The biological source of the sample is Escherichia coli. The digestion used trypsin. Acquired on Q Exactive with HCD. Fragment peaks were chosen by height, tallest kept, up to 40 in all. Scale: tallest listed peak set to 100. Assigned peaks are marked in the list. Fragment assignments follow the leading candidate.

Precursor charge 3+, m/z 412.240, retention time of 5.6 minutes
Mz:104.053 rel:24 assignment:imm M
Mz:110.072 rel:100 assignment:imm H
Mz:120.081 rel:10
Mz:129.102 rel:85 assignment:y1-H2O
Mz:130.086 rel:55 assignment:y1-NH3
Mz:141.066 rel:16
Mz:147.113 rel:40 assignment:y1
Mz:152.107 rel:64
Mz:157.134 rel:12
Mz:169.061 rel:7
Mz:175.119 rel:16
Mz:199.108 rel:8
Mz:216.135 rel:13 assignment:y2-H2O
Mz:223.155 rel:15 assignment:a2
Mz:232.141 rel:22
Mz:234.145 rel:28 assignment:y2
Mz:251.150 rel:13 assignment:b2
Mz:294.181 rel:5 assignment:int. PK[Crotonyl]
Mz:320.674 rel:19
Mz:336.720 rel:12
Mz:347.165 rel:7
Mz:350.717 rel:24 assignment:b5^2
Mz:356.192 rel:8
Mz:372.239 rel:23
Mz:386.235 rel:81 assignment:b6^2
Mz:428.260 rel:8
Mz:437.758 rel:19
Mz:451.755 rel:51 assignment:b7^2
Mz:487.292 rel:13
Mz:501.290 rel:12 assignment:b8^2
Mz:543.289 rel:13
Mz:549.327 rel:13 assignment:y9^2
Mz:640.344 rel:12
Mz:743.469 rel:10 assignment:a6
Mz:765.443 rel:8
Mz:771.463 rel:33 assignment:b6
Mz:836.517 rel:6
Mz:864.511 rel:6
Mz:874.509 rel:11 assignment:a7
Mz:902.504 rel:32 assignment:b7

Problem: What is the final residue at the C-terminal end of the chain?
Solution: It is lysine (K).

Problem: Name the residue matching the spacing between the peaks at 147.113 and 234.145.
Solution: That is a gap of 87.032, so it matches serine (S) (residue mass 87.032).

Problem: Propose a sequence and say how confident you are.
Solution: HLRPK[Crotonyl]AMVSK (almost certain, 99%)

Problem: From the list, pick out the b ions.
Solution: b2, b5, b6, b7 and b8.

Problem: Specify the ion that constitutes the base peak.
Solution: m/z 110.072 is due to imm H, that is, the immonium ion of histidine.